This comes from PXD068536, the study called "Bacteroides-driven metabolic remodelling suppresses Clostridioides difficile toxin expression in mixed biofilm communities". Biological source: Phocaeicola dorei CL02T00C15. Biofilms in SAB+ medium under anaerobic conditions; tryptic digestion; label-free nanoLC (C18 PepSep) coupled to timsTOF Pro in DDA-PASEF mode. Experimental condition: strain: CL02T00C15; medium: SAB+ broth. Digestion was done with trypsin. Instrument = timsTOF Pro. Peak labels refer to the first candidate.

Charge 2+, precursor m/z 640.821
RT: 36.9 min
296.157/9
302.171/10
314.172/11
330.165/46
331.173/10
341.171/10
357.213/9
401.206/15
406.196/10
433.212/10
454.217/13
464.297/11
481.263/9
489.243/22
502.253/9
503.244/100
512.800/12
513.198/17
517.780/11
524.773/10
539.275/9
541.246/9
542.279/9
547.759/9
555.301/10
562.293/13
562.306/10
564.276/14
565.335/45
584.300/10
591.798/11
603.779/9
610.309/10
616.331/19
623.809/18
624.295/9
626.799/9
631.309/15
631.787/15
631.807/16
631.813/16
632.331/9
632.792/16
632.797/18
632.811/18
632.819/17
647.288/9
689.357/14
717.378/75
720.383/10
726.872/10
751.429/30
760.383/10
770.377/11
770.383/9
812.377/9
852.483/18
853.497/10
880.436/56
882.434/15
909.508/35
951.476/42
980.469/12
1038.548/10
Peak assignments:
y4	406.196
y5 +P	503.244
y6 +L	616.331
y7 +T	717.378
y8 +Y	880.436
y9 +A	951.476
b3 +TDL	330.165
b4 +A	401.206
b5 +Y	564.276
b7-H2O	760.383
a3	302.171
parent-H2O++	631.813
Candidate: TDLAYTLPDGSK
ID confidence: 99%
Modified residues: none; Calculated monoisotopic mass: 1279.6296 Da; Bond coverage: 6 of 11; Taxon: Phocaeicola dorei; Precursor neutral mass: 1279.627 Da
Probable co-eluting peptide: ENEGTSVTLGFK (2+, m/z 641.32): y5 565.335, y8 852.483, y9 909.508, y10 1038.548